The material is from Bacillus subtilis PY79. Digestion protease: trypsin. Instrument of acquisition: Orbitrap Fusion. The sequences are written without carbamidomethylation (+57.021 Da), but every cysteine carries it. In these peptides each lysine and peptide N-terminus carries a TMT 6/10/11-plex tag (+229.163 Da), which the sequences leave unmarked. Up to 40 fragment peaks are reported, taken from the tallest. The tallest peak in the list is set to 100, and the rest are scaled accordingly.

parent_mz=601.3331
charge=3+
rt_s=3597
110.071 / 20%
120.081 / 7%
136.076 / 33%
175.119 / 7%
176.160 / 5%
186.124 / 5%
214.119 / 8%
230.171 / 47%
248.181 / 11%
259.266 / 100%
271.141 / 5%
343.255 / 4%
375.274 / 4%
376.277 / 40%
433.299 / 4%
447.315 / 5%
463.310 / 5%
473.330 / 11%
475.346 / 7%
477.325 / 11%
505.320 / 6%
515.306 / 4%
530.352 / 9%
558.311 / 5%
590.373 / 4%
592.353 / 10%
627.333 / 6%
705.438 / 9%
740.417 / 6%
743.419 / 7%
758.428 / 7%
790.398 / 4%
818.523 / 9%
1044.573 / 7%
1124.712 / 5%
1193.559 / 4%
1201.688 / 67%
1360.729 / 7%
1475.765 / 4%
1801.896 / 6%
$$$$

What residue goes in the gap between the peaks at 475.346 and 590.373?
That is a gap of 115.027, so it matches aspartate (D) (residue mass 115.027).

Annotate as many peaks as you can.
{"y1 +K": 376.277, "y2 +V": 475.346, "y3 +D": 590.373, "b3 +EQA": 558.311, "b5 +LS": 758.428, "b5-H2O": 740.417, "Imm-Y": 136.076, "intact tag": 230.171}

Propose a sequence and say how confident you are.
- EQALSYYQDVK | strong, 90%

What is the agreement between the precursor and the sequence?
Expected m/z 601.3294; deviation +6.2 ppm.

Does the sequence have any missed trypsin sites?
No site was missed.